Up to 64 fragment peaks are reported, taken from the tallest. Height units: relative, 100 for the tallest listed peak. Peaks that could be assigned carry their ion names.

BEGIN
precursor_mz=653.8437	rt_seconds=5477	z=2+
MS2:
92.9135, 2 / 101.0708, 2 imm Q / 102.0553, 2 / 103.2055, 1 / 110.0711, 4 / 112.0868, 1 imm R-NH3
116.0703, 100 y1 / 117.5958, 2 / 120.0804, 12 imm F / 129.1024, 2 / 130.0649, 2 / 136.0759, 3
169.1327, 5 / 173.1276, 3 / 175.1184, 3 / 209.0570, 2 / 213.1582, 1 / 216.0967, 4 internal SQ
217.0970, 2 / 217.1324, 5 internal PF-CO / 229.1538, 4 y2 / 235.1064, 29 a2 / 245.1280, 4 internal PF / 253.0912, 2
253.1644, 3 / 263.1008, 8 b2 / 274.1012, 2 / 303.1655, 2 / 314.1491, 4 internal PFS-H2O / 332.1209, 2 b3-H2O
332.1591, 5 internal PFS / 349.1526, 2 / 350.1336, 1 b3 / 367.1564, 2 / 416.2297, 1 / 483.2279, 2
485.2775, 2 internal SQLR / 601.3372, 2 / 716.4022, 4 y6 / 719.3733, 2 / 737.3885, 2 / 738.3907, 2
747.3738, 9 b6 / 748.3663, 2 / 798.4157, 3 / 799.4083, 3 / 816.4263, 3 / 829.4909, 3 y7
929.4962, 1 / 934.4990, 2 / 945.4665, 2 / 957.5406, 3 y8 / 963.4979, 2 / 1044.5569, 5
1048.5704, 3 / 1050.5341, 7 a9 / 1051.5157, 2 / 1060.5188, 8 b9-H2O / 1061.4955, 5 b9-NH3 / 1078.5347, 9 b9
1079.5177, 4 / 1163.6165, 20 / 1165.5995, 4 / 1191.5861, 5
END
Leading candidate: DFSQLRPFSLP 0.99
Modified residues: none | Calculated monoisotopic mass: 1305.6717 Da | Bonds covered: 7 of 10 | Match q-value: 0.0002 | From protein: Uncharacterized protein (NITMOv2_2380, A0A0K2GCV9) | Location: 79-89 | Species: Nitrospira moscoviensis

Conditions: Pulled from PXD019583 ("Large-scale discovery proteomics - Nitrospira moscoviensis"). Taxon: Nitrospira moscoviensis. Experimental condition: run type: fraction series; strain: M-1; genome: NZ_CP011801.1; material: cells; medium: NOB mineral salts medium with nitrite; setting: membrane bioreactor, steady state; extract: soluble protein fraction, high pH reversed-phase fractionated; fraction: high pH fraction 7. Enzymatic digestion was performed using trypsin. Tandem mass spectra were obtained on Q Exactive.